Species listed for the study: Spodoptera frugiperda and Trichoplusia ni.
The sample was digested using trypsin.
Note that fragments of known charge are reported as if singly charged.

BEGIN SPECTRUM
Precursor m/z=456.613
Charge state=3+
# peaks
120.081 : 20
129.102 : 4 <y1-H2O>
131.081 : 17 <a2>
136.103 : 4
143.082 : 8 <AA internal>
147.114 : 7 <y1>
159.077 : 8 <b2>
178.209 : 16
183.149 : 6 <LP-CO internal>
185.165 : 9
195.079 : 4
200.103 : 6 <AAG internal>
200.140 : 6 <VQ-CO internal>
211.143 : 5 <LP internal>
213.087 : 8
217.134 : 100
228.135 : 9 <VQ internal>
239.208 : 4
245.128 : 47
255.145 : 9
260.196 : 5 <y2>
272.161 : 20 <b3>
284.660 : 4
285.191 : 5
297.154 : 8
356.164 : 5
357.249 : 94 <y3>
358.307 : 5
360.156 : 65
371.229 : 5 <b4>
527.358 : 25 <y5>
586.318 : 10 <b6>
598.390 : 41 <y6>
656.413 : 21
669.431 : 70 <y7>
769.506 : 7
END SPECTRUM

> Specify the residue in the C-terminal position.
It is lysine (K).

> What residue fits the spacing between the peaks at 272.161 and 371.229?
The peaks are 99.068 apart, matching valine (V) with residue mass 99.068.

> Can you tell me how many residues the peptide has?
The peptide has 14 residues.

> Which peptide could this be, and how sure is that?
SAIVQSIAAGLPLK
Conf.: high, 99%

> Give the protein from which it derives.
unspecific monooxygenase (LOC113500158, A0A7E5W7Q6, Trichoplusia ni), residues 492 to 505.

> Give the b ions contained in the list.
b2, b3, b4 and b6.